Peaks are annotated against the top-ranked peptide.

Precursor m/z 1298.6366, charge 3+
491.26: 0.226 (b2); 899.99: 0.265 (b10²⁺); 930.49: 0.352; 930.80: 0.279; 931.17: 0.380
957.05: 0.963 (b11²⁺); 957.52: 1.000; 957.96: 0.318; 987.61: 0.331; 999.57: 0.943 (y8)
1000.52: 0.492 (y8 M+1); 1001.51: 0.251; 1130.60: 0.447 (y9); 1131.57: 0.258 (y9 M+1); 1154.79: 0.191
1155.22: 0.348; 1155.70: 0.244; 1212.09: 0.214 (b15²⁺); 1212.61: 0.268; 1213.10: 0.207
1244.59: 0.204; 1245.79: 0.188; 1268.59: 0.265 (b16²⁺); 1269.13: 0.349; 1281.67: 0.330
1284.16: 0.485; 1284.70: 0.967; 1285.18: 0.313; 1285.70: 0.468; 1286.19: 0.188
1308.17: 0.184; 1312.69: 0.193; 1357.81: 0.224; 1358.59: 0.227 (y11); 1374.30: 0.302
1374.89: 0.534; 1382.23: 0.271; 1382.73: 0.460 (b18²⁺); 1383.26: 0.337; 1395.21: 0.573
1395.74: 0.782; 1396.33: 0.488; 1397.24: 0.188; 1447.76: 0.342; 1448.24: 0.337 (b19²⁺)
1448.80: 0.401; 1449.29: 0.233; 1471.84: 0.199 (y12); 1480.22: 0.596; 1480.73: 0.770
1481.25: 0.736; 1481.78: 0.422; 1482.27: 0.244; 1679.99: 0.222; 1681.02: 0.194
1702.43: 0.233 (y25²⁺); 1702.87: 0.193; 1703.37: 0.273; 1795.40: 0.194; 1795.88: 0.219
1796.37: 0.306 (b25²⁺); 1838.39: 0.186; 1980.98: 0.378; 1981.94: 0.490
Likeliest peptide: (+304.21)-ADNNFNK(+304.21)EQ(+0.98)QNAFYEILN(+0.98)MPNLNEEQR
ID confidence: 5%
Close rivals: (+304.21)-ADNN(+0.98)FNK(+304.21)EQQNAFYEILN(+0.98)MPNLNEEQR (prob. 5%); (+304.21)-ADNNFNK(+304.21)EQQ(+0.98)NAFYEILN(+0.98)MPNLNEEQR (prob. 5%); (+304.21)-ADN(+0.98)NFNK(+304.21)EQQNAFYEILN(+0.98)MPNLNEEQR (prob. 5%); something unlisted (prob. 80%)
Too few site-determining ions to place the modification firmly.

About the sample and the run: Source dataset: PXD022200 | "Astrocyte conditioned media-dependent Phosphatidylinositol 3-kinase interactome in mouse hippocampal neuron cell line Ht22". Origin (species): Mus musculus. Conditions of this sample: strain: Ht22; material: cells; extract: PI3K p85 immunoprecipitate; mixed channels: astrocyte conditioned media x3, cell-free media x3, blocking-peptide negative control. Protease: trypsin. Acquisition details: instrument Orbitrap Fusion, fragmentation CID. The fragment scans are low resolution (about ±0.5 m/z).